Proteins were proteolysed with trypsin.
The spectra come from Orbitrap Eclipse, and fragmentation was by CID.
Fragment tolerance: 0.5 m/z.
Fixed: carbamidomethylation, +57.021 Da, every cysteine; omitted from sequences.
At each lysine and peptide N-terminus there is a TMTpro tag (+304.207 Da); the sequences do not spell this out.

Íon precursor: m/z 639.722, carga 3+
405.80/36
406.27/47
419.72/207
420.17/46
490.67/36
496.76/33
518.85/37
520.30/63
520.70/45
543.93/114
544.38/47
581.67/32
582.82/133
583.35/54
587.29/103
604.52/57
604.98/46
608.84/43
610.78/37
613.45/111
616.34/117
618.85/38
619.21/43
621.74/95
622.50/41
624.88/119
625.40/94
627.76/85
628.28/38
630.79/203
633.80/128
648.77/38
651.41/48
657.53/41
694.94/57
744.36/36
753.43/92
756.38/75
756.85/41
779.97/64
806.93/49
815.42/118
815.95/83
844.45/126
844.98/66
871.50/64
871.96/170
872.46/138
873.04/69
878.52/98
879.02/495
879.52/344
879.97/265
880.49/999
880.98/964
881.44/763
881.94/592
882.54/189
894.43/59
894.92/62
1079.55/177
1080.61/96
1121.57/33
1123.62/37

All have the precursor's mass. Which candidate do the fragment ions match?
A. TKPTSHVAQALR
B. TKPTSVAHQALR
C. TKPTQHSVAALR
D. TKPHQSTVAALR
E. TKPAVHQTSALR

The answer is TKPTQHSVAALR, option C. Matched b and y ion counts: 12 for A, 11 for B, 15 for C, 10 for D and 8 for E.

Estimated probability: 0.99
Fragment matches: 406.27 = b1, 419.72 = b2^2, 582.82 = b5^2, 616.34 = y6, 633.80 = prec-18^3, 651.41 = b6^2, 694.94 = b7^2, 744.36 = b8^2, 753.43 = y7, 756.38 = y11^2, 779.97 = b9^2, 815.42 = b10^2, 871.96 = b11^2, 1079.55 = y10, 1080.61 = y10+i